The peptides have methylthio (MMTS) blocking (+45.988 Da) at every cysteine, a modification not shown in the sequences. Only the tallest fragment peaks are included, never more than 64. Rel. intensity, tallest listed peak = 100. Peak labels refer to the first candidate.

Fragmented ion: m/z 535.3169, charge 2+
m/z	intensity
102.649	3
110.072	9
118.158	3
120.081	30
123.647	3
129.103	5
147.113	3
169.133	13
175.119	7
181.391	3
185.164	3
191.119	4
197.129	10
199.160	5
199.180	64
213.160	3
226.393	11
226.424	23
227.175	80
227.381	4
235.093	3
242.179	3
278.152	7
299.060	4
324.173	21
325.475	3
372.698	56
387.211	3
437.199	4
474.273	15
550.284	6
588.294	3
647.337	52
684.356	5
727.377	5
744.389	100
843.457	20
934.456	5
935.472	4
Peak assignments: 169.133 int VP-CO, 175.119 y1, 185.164 int LV-CO, 197.129 int VP, 199.180 a2, 213.160 int LV, 227.175 b2, 324.173 y5²⁺, 372.698 y6²⁺, 437.199 y3, 550.284 y4, 647.337 y5, 744.389 y6, 843.457 y7
Proposed sequence: LLVPPLCIR 99%
PTMs: only the fixed ones; Monoisotopic mass: 1068.6188 Da; Error: +0.4 ppm; Matched intensity: 73%; Protein match: DNA-directed RNA polymerase III subunit RPC1 (POLR3A, O14802); Location: 255-263; Observed mass: 1068.619 Da; Order taken from the database: C7-I8

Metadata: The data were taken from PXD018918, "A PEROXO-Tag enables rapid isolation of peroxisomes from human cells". The sample derives from Homo sapiens. Conditions of this sample: strain: HEK293T; material: whole-cell lysate; extract: none (whole-cell digest); pool: Control-PEROXO and HA-PEROXO cells combined, high pH fractionated. Enzymatic digestion was performed using trypsin. Instrument: Q Exactive HF-X.